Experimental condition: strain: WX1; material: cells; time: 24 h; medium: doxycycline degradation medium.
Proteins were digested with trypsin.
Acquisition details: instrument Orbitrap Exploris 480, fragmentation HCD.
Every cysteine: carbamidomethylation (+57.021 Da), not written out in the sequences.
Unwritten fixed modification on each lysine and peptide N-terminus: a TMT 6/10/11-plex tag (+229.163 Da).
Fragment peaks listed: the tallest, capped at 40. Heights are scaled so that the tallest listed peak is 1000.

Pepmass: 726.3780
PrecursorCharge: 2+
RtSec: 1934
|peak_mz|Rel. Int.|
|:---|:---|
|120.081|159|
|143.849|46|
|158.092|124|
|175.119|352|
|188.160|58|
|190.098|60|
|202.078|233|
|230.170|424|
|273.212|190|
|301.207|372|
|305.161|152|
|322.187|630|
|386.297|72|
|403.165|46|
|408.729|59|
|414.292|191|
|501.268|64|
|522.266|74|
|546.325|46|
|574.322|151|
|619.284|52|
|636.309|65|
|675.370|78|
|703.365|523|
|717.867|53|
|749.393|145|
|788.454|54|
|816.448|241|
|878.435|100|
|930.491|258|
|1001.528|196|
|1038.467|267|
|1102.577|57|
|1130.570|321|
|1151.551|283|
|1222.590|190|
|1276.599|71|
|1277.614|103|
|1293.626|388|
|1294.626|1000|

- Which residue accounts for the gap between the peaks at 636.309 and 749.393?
  Here the gap is 113.084, a match for leucine or isoleucine (L/I) with its residue mass of 113.084.

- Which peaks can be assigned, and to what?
  y1 +R 175.12 | y2 +F 322.19 | y4 +AE 522.27 | y5 +N 636.31 | y6 +I 749.39 | y7 +E 878.44 | y8 +C 1038.47 | y9 +L 1151.55 | b1 +A 301.21 | b2 +L 414.29 | b3 +C 574.32 | b4 +E 703.37 | b5 +I 816.45 | b6 +N 930.49 | b7 +A 1001.53 | b8 +E 1130.57 | y1-NH3 158.09 | y2-NH3 305.16 | y5-NH3 619.28 | a1 273.21 | a2 386.30 | a3 546.33 | a4 675.37 | a5 788.45 | a8 1102.58 | precursor-NH3²⁺ 717.87 | internal LCE 403.17 | imm. F 120.08 | intact tag 230.17

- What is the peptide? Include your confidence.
  ALCEINAEFR 99%

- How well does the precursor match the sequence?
  Against the calculated m/z of 726.3793, the error is -1.9 ppm.

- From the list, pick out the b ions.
  b1, b2, b3, b4, b5, b6, b7 and b8.

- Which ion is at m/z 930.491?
  m/z 930.491, ion b6, the first 6 residues (ALCEIN), charge 1+.

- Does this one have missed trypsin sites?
  No, none.